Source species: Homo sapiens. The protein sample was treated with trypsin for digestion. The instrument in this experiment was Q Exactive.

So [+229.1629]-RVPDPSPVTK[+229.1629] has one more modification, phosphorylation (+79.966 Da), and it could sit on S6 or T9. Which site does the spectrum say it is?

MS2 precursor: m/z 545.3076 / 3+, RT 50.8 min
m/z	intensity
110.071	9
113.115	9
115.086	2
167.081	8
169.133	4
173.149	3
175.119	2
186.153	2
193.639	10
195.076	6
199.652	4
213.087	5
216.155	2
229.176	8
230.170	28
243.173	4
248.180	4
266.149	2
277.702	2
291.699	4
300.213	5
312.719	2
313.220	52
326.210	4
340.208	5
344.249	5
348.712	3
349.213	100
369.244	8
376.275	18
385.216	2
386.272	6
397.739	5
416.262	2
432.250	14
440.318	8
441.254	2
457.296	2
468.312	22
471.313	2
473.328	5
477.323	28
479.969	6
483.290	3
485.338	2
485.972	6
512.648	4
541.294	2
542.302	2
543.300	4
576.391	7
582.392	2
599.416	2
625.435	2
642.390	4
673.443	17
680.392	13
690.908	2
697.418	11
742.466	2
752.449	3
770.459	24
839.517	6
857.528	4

The site turns out to be S6: [+229.1629]-RVPDPS[+79.9663]PVTK[+229.1629]. The observation of y2 at 477.323, y3 at 576.391 and y4 at 673.443 is consistent with S6 and inconsistent with T9.

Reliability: 0.99
Annotated peaks: 193.639 (b1^2+); 213.087 (int. PD); 230.170 (cleaved tag); 243.173 (b2^2+); 291.699 (b3^2+); 340.208 (b4-H2O^2+); 349.213 (b4^2+); 376.275 (y1); 386.272 (b1); 397.739 (b5^2+); 432.250 (b6-H3PO4^2+); 468.312 (b2-NH3); 477.323 (y2); 485.338 (b2); 512.648 (parent-H3PO4^3+); 576.391 (y3); 582.392 (b3); 673.443 (y4); 680.392 (b4-NH3); 697.418 (b4); 742.466 (y5-H3PO4); 839.517 (y6-H3PO4)